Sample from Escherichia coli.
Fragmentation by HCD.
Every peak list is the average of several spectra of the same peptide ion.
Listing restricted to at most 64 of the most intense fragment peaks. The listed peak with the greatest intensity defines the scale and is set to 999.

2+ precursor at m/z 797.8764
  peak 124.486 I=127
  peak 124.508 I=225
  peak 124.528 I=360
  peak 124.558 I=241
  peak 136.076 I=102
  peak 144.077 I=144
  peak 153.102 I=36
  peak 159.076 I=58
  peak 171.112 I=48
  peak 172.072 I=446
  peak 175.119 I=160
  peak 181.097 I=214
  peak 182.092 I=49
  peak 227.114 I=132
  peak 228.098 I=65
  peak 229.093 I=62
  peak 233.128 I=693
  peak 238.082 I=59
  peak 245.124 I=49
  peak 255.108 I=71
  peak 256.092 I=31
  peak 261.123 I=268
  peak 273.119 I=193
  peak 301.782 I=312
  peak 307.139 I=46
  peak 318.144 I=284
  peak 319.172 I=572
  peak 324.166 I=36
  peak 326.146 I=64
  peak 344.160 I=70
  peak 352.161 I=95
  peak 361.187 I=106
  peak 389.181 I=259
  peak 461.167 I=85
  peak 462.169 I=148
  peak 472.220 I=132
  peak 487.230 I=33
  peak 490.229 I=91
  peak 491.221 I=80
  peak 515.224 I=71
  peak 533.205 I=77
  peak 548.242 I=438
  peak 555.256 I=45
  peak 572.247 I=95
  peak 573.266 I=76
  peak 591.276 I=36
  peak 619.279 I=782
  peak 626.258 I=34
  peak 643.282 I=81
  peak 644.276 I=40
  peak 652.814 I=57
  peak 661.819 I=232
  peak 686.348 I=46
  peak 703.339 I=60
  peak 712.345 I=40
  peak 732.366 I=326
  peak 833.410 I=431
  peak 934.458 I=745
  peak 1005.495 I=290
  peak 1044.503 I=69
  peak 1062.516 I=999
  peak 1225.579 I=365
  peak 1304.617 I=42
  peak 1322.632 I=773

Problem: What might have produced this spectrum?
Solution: {"[Carbamidomethyl]-GGTPYGATTIAGGDGSR": "99%"}

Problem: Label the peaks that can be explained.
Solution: 175.119 = y1; 319.172 = y3; 491.221 = y5; 548.242 = y6; 619.279 = y7; 732.366 = y8; 833.410 = y9; 934.458 = y10; 1005.495 = y11; 1062.516 = y12; 1225.579 = y13; 1322.632 = y14; 661.819 = y14 2+; 712.345 = y15 2+; 172.072 = b2; 273.119 = b3; 1044.503 = y12-H2O; 1304.617 = y14-H2O; 652.814 = y14-H2O 2+; 703.339 = y15-H2O 2+; 255.108 = b3-H2O; 352.161 = b4-H2O; 515.224 = b5-H2O; 572.247 = b6-H2O; 643.282 = b7-H2O; 144.077 = a2; 245.124 = a3; 159.076 = int GT; 233.128 = int PY-CO; 261.123 = int PY; 318.144 = int PYG; 389.181 = int PYGA; 490.229 = int PYGAT; 591.276 = int PYGATT; 136.076 = immonium Y; 644.276 = b7-H2O iso1

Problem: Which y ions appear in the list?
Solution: y1, y3, y5, y6, y7, y8, y9, y10, y11, y12, y13, y14 and y15.

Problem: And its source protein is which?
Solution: NAD(P)H dehydrogenase (quinone) (wrbA, P0A8G6), residues 156 to 172.

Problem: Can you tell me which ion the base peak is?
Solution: The ion y12 gives the peak at m/z 1062.516; it corresponds to the last 12 residues (GATTIAGGDGSR), charge 1+.

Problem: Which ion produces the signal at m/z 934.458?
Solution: The m/z 934.458 peak is y10, meaning the last 10 residues (TTIAGGDGSR), charge 1+.